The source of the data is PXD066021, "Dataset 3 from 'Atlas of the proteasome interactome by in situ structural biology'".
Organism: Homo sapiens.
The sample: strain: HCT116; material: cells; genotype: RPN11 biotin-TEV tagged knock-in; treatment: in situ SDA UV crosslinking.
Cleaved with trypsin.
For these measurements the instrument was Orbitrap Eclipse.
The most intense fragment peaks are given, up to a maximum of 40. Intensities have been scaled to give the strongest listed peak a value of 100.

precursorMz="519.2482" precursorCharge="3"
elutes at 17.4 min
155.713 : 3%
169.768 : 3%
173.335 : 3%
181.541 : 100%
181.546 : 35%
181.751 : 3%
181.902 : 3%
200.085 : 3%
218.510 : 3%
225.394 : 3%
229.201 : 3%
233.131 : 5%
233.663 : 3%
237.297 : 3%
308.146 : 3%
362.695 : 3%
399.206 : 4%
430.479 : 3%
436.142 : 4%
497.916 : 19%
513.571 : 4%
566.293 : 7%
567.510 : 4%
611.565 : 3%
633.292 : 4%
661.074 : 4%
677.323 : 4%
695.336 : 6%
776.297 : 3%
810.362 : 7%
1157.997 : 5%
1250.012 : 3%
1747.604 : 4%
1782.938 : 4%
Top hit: M[Oxidation]LEKDIDENAYAK
Match probability: 0.90
PTMs: oxidation on M1
Theoretical neutral mass: 1554.7236 Da
Error: -0.5 ppm
Matched intensity: 22%
Backbone bonds with an ion: 4 of 12
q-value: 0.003
Species: Homo sapiens
Specificity: one end was not made by the enzyme
Fragment matches: 497.92 p-64(3+); 566.29 y5; 810.36 y7; 695.34 y6; 233.13 a2; 633.29 b5; 677.32 y6-18; 513.57 p-17(3+); 308.15 b5-18(2+)